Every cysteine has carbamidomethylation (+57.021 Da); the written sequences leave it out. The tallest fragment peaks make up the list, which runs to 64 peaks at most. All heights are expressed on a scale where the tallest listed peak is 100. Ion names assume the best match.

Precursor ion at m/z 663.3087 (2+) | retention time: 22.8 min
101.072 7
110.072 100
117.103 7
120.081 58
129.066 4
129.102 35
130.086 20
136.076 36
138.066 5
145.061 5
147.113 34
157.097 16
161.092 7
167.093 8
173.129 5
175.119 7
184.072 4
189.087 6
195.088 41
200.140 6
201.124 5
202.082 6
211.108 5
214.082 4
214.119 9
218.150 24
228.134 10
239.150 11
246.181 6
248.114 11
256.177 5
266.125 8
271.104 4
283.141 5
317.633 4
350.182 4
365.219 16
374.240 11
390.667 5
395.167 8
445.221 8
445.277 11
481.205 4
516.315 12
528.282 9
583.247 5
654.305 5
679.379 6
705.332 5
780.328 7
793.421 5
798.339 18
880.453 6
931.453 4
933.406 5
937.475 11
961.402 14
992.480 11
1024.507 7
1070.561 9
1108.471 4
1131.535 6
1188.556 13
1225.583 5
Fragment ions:
- 101.072: imm. Q
- 110.072: imm. H
- 120.081: imm. F
- 129.066: GA internal
- 129.102: y1-H2O
- 130.086: y1-NH3
- 136.076: imm. Y
- 147.113: y1
- 161.092: TS-CO internal
- 167.093: a2
- 189.087: TS internal
- 195.088: b2
- 200.140: y2-H2O
- 201.124: y2-NH3
- 218.150: y2
- 248.114: b3-H2O
- 266.125: b3
- 365.219: y3
- 390.667: b8-H2O++
- 395.167: b4
- 481.205: b9++
- 528.282: y4
- 583.247: b6
- 654.305: prec-H2O++
- 780.328: b8-H2O
- 798.339: b8
- 931.453: y8
- 933.406: a9
- 961.402: b9
- 1108.471: b10
- 1131.535: y10
- 1188.556: y11
Leading candidate: HGAETSSQYFAK
Est. probability: 0.99
Modifications: none
Molecular formula: C58H84N16O20
Calculated monoisotopic mass: 1324.6048 Da
Matched intensity: 70%
Bond coverage: 9 of 11
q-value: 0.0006

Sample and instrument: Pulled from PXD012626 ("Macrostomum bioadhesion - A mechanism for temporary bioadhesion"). Organism: Macrostomum lignano. The sample: strain: DV1. Cleavage enzyme: trypsin. Data were collected with HCD fragmentation on Q Exactive.